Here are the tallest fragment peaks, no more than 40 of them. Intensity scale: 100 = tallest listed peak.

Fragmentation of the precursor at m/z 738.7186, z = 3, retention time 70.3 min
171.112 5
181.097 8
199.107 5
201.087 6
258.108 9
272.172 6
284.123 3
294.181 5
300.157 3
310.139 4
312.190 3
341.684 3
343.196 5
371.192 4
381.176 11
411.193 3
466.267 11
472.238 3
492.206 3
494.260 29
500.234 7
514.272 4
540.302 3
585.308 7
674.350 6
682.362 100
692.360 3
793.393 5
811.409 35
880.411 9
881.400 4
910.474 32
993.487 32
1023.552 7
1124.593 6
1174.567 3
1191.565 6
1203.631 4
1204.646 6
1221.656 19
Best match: AEGLEPPDAIPTIVEPANQPR
Assignment confidence: 0.99
Alternative assignments: none found
Chemical formula: C97H156N26O33
Calculated mass: 2213.1328 Da
Bonds covered: 13 of 20
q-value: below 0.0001
Source protein: non-specific serine/threonine protein kinase (SMACR_03134, A0A8S9A0L4)
Protein positions: 481-501
Species: Sordaria macrospora
Observed mass: 2213.134 Da
Order not shown by the fragments: A1-E2, P6-A9, P11-T12, N18-Q19, P20-R21
Marked peaks: {"272.172": "y2+", "514.272": "y4+", "585.308": "y5+", "682.362": "y6+", "341.684": "y6++", "811.409": "y7+", "910.474": "y8+", "1023.552": "y9+", "1221.656": "y11+", "201.087": "b2+", "258.108": "b3+", "371.192": "b4+", "500.234": "b5+", "880.411": "b9+", "993.487": "b10+", "793.393": "y7-H2O+", "343.196": "a4+", "472.238": "a5+", "171.112": "internal-GL", "181.097": "internal-PT-H2O", "199.107": "internal-PT", "284.123": "internal-PDA", "294.181": "internal-IPT-H2O", "300.157": "internal-EGL", "310.139": "internal-PPD", "312.190": "internal-IPT", "381.176": "internal-PPDA", "494.260": "internal-PPDAI", "540.302": "internal-PTIVE"}

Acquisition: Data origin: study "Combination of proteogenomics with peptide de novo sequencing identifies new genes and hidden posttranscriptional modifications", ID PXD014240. Biological source: Sordaria macrospora. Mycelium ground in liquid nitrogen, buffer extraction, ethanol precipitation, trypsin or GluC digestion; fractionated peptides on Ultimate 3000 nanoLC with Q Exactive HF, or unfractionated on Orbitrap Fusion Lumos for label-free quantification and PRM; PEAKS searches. Conditions of this sample: strain: R19027 (wild type); genotype: wild type; genome: PRJNA391581; material: mycelium; time: 7 days; medium: BMM liquid medium; method: trypsin digestion, pH 8. The protein sample was treated with trypsin for digestion.